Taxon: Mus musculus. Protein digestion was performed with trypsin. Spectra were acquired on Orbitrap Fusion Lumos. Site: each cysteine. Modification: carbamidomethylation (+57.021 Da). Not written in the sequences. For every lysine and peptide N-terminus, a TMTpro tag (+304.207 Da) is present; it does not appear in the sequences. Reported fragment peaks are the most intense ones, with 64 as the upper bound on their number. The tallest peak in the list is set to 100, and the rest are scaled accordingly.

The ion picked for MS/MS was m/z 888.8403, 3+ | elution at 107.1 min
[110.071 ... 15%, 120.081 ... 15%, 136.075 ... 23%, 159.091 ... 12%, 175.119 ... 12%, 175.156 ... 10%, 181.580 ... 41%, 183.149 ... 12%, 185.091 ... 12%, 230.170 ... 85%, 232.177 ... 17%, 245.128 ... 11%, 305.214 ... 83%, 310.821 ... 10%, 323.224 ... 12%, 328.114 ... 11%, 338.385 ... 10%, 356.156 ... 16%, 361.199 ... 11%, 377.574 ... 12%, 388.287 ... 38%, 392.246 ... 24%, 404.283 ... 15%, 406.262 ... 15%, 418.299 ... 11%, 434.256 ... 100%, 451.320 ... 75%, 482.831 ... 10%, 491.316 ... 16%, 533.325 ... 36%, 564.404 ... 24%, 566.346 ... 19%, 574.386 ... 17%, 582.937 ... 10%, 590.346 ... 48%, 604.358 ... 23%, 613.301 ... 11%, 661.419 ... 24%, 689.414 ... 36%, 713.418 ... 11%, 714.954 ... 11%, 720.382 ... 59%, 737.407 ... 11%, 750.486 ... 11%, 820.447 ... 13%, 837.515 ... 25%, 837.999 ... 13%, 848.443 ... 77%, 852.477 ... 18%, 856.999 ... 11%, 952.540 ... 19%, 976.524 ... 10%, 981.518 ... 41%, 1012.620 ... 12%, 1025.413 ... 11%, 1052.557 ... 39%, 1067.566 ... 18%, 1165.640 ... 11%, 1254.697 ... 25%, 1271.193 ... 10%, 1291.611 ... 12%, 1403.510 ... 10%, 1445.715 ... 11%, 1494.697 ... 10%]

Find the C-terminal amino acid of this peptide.
It is lysine (K).

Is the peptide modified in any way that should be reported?
No modification to report.

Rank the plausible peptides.
* EVGVYEALKDDSWLK: near certain

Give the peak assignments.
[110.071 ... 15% [?], 120.081 ... 15% [?], 136.075 ... 23% [imm Y], 159.091 ... 12% [imm W], 175.119 ... 12% [?], 175.156 ... 10% [?], 181.580 ... 41% [?], 183.149 ... 12% [?], 185.091 ... 12% [?], 230.170 ... 85% [?], 232.177 ... 17% [?], 245.128 ... 11% [?], 305.214 ... 83% [intact tag], 310.821 ... 10% [?], 323.224 ... 12% [?], 328.114 ... 11% [?], 338.385 ... 10% [?], 356.156 ... 16% [?], 361.199 ... 11% [?], 377.574 ... 12% [?], 388.287 ... 38% [?], 392.246 ... 24% [?], 404.283 ... 15% [?], 406.262 ... 15% [a(1)], 418.299 ... 11% [?], 434.256 ... 100% [b(1)], 451.320 ... 75% [y(1)], 482.831 ... 10% [?], 491.316 ... 16% [?], 533.325 ... 36% [b(2)], 564.404 ... 24% [y(2)], 566.346 ... 19% [?], 574.386 ... 17% [?], 582.937 ... 10% [?], 590.346 ... 48% [b(3)], 604.358 ... 23% [?], 613.301 ... 11% [?], 661.419 ... 24% [a(4)], 689.414 ... 36% [b(4)], 713.418 ... 11% [?], 714.954 ... 11% [?], 720.382 ... 59% [?], 737.407 ... 11% [?], 750.486 ... 11% [y(3)], 820.447 ... 13% [?], 837.515 ... 25% [y(4)], 837.999 ... 13% [?], 848.443 ... 77% [?], 852.477 ... 18% [b(5)], 856.999 ... 11% [?], 952.540 ... 19% [y(5)], 976.524 ... 10% [?], 981.518 ... 41% [b(6)], 1012.620 ... 12% [?], 1025.413 ... 11% [?], 1052.557 ... 39% [b(7)], 1067.566 ... 18% [y(6)], 1165.640 ... 11% [b(8)], 1254.697 ... 25% [?], 1271.193 ... 10% [?], 1291.611 ... 12% [?], 1403.510 ... 10% [?], 1445.715 ... 11% [?], 1494.697 ... 10% [?]]

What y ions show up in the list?
y1, y2, y3, y4, y5 and y6.

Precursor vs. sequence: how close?
That is an error of -0.1 ppm, since the calculated m/z is 888.8403.